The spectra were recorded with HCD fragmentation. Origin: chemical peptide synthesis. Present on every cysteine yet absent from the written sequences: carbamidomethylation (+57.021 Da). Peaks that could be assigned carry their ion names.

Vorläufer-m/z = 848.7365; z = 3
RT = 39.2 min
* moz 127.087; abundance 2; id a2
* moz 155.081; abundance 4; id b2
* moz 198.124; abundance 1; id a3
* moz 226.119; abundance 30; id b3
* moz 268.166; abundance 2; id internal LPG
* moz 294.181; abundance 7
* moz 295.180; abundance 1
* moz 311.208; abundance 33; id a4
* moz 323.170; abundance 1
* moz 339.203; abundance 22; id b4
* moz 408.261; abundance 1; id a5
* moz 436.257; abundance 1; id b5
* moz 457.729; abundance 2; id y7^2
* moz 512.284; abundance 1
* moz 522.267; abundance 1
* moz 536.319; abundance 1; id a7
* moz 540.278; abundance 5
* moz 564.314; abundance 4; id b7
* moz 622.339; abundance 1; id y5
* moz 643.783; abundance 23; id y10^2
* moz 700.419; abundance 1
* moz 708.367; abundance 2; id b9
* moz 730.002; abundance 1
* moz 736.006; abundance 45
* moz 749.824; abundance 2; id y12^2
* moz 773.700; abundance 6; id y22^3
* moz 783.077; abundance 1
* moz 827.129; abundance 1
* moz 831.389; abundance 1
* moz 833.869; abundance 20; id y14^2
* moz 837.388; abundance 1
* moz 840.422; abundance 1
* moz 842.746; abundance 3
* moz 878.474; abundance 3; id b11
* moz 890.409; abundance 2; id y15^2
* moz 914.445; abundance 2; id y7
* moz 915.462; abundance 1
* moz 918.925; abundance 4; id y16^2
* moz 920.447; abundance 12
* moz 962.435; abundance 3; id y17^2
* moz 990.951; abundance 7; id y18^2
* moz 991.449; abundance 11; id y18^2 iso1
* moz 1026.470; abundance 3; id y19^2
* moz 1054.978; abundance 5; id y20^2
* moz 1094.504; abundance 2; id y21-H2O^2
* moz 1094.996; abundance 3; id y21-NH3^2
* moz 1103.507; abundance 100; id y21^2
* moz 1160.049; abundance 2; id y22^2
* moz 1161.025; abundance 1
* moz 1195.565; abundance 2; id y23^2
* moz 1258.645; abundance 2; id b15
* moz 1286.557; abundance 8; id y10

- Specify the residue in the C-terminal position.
  Arginine (R)

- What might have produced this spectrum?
  1. GPALPGAGSGLPAPDPCDYEGRFSR - 99%